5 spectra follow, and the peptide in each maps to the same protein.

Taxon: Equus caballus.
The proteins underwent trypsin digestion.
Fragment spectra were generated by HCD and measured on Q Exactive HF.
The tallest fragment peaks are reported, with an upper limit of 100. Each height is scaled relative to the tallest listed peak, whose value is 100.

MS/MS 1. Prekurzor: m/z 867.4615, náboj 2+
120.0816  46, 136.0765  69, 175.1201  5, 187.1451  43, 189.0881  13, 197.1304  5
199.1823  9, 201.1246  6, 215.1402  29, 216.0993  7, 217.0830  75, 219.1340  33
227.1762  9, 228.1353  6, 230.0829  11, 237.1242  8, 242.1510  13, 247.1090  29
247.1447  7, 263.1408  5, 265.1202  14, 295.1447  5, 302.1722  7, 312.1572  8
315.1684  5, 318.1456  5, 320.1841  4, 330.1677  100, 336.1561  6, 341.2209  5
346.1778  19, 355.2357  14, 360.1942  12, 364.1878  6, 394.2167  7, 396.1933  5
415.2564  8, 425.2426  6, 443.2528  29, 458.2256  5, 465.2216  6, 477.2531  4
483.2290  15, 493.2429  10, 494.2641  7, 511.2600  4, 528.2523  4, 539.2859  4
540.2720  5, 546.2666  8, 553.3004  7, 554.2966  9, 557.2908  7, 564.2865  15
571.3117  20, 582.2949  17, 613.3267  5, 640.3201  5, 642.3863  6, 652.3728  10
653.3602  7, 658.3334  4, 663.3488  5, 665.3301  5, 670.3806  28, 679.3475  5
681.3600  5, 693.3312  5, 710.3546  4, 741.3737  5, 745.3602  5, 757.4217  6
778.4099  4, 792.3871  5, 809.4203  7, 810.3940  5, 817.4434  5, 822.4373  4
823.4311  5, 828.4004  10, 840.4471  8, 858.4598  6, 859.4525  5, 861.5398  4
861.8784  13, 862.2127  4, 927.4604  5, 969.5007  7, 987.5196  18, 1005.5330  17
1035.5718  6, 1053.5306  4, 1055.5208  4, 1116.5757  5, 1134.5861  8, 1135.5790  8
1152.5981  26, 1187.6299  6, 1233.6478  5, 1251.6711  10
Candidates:
- SELLQVSTFFVYTIS (99%)
Peak labels:
ion	m/z
y2	219.1340
y3	320.1841
b2	217.0830
b3	330.1677
b4	443.2528
b5	571.3117
b6	670.3806
b7	757.4217
b8	858.4598
b9	1005.5330
b10	1152.5981
b11	1251.6711
y2-H2O	201.1246
b3-H2O	312.1572
b4-H2O	425.2426
b5-H2O	553.3004
b6-H2O	652.3728
b6-NH3	653.3602
b8-H2O	840.4471
b9-H2O	987.5196
b10-H2O	1134.5861
b10-NH3	1135.5790
b11-H2O	1233.6478
a2	189.0881
a3	302.1722
a4	415.2564
a6	642.3863
internal TI-CO	187.1451
internal TI-H2O	197.1304
internal LL-CO	199.1823
internal TI	215.1402
internal LL	227.1762
internal QV	228.1353
internal YT-CO	237.1242
internal LQ	242.1510
internal YT-H2O	247.1090
internal FV	247.1447
internal VY	263.1408
internal YT	265.1202
internal FF	295.1447
internal QVS	315.1684
internal STF-H2O	318.1456
internal STF	336.1561
internal LQV	341.2209
internal VYT-H2O	346.1778
internal LLQ	355.2357
internal VYT	364.1878
internal FFV	394.2167
internal TFF	396.1933
internal STFF	483.2290
internal FVYT	511.2600
imm(F)	120.0816
imm(Y)	136.0765

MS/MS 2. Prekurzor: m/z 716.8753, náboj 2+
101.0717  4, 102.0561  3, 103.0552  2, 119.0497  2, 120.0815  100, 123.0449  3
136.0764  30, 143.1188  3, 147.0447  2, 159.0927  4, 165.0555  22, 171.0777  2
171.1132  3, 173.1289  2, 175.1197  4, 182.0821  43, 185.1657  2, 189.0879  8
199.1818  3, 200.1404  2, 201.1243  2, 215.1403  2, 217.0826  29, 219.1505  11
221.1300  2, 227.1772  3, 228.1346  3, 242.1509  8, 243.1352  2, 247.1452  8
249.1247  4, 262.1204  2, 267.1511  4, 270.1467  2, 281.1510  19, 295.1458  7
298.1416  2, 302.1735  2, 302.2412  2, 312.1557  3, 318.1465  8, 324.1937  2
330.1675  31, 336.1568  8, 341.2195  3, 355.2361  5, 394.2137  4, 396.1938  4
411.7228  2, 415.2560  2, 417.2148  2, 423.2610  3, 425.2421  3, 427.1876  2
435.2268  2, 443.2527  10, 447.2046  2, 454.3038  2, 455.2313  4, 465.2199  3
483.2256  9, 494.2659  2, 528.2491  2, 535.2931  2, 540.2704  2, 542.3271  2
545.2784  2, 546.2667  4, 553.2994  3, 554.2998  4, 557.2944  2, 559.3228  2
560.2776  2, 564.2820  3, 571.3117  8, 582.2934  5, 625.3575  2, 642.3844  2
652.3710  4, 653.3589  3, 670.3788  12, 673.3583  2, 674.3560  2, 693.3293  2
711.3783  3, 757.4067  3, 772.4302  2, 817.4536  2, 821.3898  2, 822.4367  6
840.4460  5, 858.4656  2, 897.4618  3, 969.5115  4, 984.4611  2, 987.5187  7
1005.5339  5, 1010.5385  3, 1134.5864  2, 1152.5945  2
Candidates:
- SELLQVSTFFVY (99%)
Peak labels:
ion	m/z
y1	182.0821
y2	281.1510
b2	217.0826
b3	330.1675
b4	443.2527
b5	571.3117
b6	670.3788
b7	757.4067
b8	858.4656
b9	1005.5339
b10	1152.5945
b3-H2O	312.1557
b4-H2O	425.2421
b5-H2O	553.2994
b6-H2O	652.3710
b6-NH3	653.3589
b8-H2O	840.4460
b9-H2O	987.5187
b10-H2O	1134.5864
a2	189.0879
a3	302.1735
a4	415.2560
a6	642.3844
internal LL-CO	199.1818
internal QV-CO	200.1404
internal EL-CO	215.1403
internal FV-CO	219.1505
internal TF-CO	221.1300
internal LL	227.1772
internal QV	228.1346
internal LQ	242.1509
internal EL	243.1352
internal FV	247.1452
internal TF	249.1247
internal FF-CO	267.1511
internal FF	295.1458
internal STF-H2O	318.1465
internal STF	336.1568
internal LQV	341.2195
internal LLQ	355.2361
internal FFV	394.2137
internal TFF	396.1938
internal VSTF	435.2268
internal LLQV	454.3038
internal STFF	483.2256
imm(Q)	101.0717
imm(E)	102.0561
imm(F)	120.0815
imm(Y)	136.0764

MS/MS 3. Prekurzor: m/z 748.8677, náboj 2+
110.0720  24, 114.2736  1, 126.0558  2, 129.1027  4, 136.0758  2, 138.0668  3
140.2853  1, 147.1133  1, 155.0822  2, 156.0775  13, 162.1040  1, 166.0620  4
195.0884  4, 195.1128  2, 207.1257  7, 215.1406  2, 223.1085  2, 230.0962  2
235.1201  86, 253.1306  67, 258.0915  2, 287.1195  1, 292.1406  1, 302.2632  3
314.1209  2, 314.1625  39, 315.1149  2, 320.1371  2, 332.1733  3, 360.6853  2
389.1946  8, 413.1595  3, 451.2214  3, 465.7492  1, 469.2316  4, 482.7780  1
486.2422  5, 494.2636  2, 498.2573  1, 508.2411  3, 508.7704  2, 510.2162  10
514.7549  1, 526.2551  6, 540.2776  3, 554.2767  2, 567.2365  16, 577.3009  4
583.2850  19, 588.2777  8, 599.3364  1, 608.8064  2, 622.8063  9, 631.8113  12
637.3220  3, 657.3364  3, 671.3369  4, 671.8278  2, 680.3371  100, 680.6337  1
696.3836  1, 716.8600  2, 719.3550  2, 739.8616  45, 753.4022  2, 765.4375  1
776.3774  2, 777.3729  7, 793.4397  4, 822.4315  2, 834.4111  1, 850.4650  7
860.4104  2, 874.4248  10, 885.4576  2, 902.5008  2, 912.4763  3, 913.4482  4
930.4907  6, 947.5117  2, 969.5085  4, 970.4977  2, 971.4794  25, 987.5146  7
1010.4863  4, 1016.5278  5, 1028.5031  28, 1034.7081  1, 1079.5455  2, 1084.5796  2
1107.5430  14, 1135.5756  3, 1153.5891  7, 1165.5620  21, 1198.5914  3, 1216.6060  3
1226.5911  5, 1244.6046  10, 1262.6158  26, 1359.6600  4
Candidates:
- HPPHGPPPLGPC[Carbamidomethyl]PH (99%)
Peak labels:
ion	m/z
y1	156.0775
y2	253.1306
y3	413.1595
y4	510.2162
y5	567.2365
y7	777.3729
y7(2+)	389.1946
y8	874.4248
y9	971.4794
y9(2+)	486.2422
y10	1028.5031
y10(2+)	514.7549
y11	1165.5620
y11(2+)	583.2850
y12	1262.6158
y12(2+)	631.8113
y13	1359.6600
y13(2+)	680.3371
b2	235.1201
b3	332.1733
b4	469.2316
b5	526.2551
b7(2+)	360.6853
b9	930.4907
b9(2+)	465.7492
b10	987.5146
b10(2+)	494.2636
b11	1084.5796
b12	1244.6046
b12(2+)	622.8063
b13(2+)	671.3369
y1-H2O	138.0668
b3-H2O	314.1625
b4-H2O	451.2214
b5-H2O	508.2411
b10-H2O	969.5085
b12-H2O	1226.5911
a2	207.1257
a5	498.2573
a9	902.5008
a12	1216.6060
prec-H2O(2+)	739.8616
internal GP	155.0822
internal HG	195.0884
internal PP	195.1128
internal PC[Carbamidomethyl]-CO	230.0962
internal PC[Carbamidomethyl]	258.0915
internal PHG	292.1406
internal GPC[Carbamidomethyl]	315.1149
imm(H)	110.0720

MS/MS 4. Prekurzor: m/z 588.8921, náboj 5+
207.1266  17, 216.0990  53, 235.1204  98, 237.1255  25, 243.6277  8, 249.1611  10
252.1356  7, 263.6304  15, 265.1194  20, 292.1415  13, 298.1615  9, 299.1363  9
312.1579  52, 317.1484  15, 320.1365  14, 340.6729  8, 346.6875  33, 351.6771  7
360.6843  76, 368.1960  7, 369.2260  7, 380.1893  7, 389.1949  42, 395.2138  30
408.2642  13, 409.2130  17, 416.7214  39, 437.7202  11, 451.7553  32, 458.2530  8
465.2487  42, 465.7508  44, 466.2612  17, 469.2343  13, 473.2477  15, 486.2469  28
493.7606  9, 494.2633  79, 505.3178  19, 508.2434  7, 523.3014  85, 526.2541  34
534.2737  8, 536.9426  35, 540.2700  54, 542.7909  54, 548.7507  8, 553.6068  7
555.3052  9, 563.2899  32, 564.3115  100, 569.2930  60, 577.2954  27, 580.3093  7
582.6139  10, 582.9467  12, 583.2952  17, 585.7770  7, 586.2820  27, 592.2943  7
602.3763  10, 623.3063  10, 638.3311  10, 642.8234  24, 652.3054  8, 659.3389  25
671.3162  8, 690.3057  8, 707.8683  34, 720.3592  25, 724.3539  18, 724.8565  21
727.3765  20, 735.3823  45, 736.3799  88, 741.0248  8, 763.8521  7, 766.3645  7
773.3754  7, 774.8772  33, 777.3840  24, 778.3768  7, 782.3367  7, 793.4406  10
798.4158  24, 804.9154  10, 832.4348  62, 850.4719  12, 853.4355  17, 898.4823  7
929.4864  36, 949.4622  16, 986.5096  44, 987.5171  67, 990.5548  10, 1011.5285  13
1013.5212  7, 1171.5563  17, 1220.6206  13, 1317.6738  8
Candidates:
- HPPHGPPPLGPC[Trioxidation]PHGPPPHGPPPDGPPPR (90%)
Peak labels:
ion	m/z
y3	369.2260
y5	523.3014
y6	638.3311
y7	735.3823
y7(2+)	368.1960
y8	832.4348
y8(2+)	416.7214
y9	929.4864
y9(2+)	465.2487
y10	986.5096
y10(2+)	493.7606
y12	1220.6206
y13	1317.6738
y13(2+)	659.3389
y14(2+)	707.8683
y15(2+)	736.3799
y16(2+)	804.9154
y16(3+)	536.9426
y17(2+)	853.4355
y17(3+)	569.2930
y22(3+)	741.0248
y23(3+)	773.3754
b2	235.1204
b4	469.2343
b5	526.2541
b5(2+)	263.6304
b6	623.3063
b6(2+)	312.1579
b7	720.3592
b7(2+)	360.6843
b8(2+)	409.2130
b9(2+)	465.7508
b10	987.5171
b10(2+)	494.2633
b11(2+)	542.7909
b15(2+)	763.8521
b19(3+)	652.3054
b20(3+)	671.3162
y15-H2O(2+)	727.3765
b5-H2O	508.2434
b7-H2O(2+)	351.6771
a2	207.1266
internal GPP	252.1356
internal PHG	292.1415
internal PPHG	389.1949
internal PPHGP	486.2469

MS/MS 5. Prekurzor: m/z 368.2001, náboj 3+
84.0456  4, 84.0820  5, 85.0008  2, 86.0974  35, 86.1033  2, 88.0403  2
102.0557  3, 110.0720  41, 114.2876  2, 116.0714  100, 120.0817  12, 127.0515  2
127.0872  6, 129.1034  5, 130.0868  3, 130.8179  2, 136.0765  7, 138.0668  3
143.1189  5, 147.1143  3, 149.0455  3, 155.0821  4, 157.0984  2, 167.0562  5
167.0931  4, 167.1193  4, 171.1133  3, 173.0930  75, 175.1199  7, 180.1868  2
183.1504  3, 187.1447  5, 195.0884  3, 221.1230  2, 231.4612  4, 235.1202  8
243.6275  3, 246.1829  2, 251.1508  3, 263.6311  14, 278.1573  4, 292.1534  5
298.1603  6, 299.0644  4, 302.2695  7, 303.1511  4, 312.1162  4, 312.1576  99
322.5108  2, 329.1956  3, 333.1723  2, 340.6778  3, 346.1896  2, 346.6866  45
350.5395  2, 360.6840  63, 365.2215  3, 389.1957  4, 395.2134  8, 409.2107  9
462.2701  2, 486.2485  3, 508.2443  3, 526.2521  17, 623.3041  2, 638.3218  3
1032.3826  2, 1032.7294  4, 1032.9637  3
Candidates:
- HPPHGPPPLGP (99%)
Peak labels:
ion	m/z
y1	116.0714
y2	173.0930
y10(3+)	322.5108
b2	235.1202
b5	526.2521
b5(2+)	263.6311
b6	623.3041
b6(2+)	312.1576
b7(2+)	360.6840
b8(2+)	409.2107
y2-H2O	155.0821
y4-H2O	365.2215
b5-H2O	508.2443
b6-H2O(2+)	303.1511
internal LG-CO	143.1189
internal HG-CO	167.0931
internal LG	171.1133
internal HG	195.0884
internal PPHG	389.1957
internal PPPLG	462.2701
internal PPHGP	486.2485
imm(L/I)	86.0974
imm(H)	110.0720

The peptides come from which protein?
Histidine-rich glycoprotein (hrg, A0A915VF08).

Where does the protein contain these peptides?
HPPHGPPPLGP (295-305), HPPHGPPPLGPCPH (295-308), HPPHGPPPLGPCPHGPPPHGPPPDGPPPR (295-323), SELLQVSTFFVY (494-505), SELLQVSTFFVYTIS (494-508).

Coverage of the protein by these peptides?
Covered residues: 44/509 (9%).